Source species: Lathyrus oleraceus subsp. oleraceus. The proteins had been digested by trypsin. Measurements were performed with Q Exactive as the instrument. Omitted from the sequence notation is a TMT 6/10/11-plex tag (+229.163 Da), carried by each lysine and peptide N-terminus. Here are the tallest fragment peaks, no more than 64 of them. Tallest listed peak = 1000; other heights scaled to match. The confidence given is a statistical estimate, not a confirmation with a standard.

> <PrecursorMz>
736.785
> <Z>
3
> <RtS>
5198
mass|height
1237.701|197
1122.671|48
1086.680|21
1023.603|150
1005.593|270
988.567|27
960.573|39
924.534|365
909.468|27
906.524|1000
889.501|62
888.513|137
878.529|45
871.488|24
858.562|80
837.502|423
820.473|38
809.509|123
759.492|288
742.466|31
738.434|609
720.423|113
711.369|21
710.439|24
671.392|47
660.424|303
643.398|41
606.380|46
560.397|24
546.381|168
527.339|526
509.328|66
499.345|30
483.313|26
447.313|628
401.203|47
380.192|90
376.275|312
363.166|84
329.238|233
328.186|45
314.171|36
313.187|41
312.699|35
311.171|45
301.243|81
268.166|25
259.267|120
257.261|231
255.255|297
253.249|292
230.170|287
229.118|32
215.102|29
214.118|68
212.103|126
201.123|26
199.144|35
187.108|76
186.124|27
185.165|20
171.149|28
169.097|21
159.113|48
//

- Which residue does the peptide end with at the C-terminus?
  It is lysine (K).

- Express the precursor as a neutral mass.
  2207.333 Da, where the mass equals 3 times (m/z − 1.00728).

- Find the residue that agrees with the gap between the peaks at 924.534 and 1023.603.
  Gap of 99.069 observed, consistent with residue mass 99.068 for valine (V).

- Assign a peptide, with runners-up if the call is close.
  VPTPNVSVVDLVVNVAK
Confidence in the match: near certain

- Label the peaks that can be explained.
  b7-H2O (906.524) | y2 (447.313) | b5 (738.434) | b3 (527.339) | b6 (837.502) | b7 (924.534) | y1 (376.275) | y4 (660.424) | y5 (759.492) | cleaved tag (230.170) | b8-H2O (1005.593) | b1 (329.238) | b10 (1237.701) | y3 (546.381) | b8 (1023.603) | int. PN (212.103) | a6 (809.509) | b5-H2O (720.423) | a1 (301.243) | y6 (858.562) | int. VS (187.108) | int. NV (214.118) | b3-H2O (509.328) | b9 (1122.671) | int. VS-CO (159.113) | int. SVVD (401.203) | b4-H2O (606.380) | int. VDL (328.186) | int. PNV (311.171) | int. VVN (313.187) | y4-NH3 (643.398) | b6-NH3 (820.473) | int. VVD (314.171) | int. VV (199.144) | int. DL (229.118) | y5-NH3 (742.466) | a3 (499.345) | int. VD (215.102) | int. VV-CO (171.149) | int. NV-CO (186.124) | int. DL-CO (201.123) | a5 (710.439) | y8 (1086.680) | int. VS-H2O (169.097)